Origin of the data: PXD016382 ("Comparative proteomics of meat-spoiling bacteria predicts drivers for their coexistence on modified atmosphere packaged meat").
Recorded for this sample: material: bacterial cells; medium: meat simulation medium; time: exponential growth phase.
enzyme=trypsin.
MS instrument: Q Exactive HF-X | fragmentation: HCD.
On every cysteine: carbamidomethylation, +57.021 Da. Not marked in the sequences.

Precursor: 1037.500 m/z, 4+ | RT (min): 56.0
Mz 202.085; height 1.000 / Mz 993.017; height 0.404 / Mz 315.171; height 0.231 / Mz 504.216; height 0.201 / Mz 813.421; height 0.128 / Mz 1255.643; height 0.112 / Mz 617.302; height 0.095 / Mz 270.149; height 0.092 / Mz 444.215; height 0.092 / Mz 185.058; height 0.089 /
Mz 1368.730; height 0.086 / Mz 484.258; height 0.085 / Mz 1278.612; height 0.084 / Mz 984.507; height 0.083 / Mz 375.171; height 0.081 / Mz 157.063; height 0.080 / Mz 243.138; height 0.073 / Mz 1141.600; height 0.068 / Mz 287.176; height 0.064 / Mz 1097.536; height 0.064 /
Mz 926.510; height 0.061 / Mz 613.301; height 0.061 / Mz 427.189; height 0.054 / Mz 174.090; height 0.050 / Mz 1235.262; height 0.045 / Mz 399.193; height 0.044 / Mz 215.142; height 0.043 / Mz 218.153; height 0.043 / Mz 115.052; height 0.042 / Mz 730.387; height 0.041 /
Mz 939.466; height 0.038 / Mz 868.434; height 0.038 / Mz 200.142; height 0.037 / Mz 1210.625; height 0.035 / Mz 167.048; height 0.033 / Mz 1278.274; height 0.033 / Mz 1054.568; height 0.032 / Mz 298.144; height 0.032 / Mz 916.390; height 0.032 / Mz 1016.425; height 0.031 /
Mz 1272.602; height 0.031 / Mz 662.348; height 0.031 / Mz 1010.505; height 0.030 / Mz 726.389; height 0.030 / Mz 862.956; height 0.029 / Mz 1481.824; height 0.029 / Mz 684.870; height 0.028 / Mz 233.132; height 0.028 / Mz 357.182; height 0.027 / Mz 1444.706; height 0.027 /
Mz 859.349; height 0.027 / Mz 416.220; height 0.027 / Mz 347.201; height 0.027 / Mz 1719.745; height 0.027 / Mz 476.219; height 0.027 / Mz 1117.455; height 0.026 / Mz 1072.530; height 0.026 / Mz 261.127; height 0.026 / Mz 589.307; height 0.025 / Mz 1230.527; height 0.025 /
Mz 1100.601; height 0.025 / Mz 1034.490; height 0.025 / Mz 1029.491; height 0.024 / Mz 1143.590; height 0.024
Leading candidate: SNIECDTLIMDHESTSDTIPYNEILNSQISLEHEAK (strong, 90%)
Intensity explained: 83% | Cleavages seen: 18 of 35 | Organism: Brochothrix thermosphacta
Annotation: y_2 218.153; y_3 347.201; y_4 484.258; y_5 613.301; y_6 726.389; y_7 813.421; y_8 926.510; y_9 1054.568; y_10 1141.600; y_11 1255.643; y_12 1368.730; y_12^2 684.870; y_13 1481.824; y_15^2 862.956; y_17^2 993.017; y_17^3 662.348; y_27^3 1034.490; y_32^3 1235.262; y_33^3 1278.274; b_2 202.085; b_3 315.171; b_4 444.215; y_2-H2O 200.142; y_17-NH3^2 984.507; b_2-NH3 185.058; b_3-NH3 298.144; b_4-NH3 427.189; b_8-NH3 916.390; b_18-H2O^2 1016.425; a_2 174.090; a_3 287.176; a_4 416.220; int(TL) 215.142; int(PY-CO) 233.132; int(IE) 243.138; int(PY) 261.127; int(NIE) 357.182; int(PYN) 375.171; int(PYNE) 504.216; int(PYNEI) 617.302; int(PYNEIL) 730.387; y_33^3 M+1 1278.612
Looks chimeric with: ASLETESFLSAASFQETTR [z=2] - y_7 868.434; y_8 939.466; y_9 1010.505; y_10 1097.536; y_11 1210.625